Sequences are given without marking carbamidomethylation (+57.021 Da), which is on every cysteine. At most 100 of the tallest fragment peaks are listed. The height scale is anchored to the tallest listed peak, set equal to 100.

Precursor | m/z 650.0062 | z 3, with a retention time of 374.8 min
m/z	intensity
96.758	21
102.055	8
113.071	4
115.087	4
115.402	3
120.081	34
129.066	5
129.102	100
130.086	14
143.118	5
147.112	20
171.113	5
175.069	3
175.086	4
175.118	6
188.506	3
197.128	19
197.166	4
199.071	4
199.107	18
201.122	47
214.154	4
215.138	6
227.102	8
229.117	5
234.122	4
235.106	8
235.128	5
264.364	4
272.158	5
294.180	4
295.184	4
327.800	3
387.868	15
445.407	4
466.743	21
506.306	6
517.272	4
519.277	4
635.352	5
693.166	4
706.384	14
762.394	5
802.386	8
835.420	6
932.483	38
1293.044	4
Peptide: LKADTDTGLTPEAEFLAR (prob. 90%)
Modified residues: none | Mass error: +0.9 ppm | Bonds covered: 8 of 17 | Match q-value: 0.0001 | From protein: Splicing factor 3A subunit 1 (TRIADDRAFT_19623, B3RL27) | Position in protein: 628-645 | Neutral mass: 1946.997 Da | Stretches of unproven order: L1-G8, F15-A17
What each peak is:
102.055 Imm-E
120.081 Imm-F
175.118 y1
272.158 internal TGL
466.743 y8^2
506.306 y4
517.272 y9^2
635.352 y5
706.384 y6
802.386 b8
835.420 y7
932.483 y8

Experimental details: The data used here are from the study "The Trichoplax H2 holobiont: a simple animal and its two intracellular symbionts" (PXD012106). The analysed material came from Trichoplax sp. H2. Sample details: material: whole animals. Proteolysis: trypsin. Fragmentation: HCD; instrument: Q Exactive.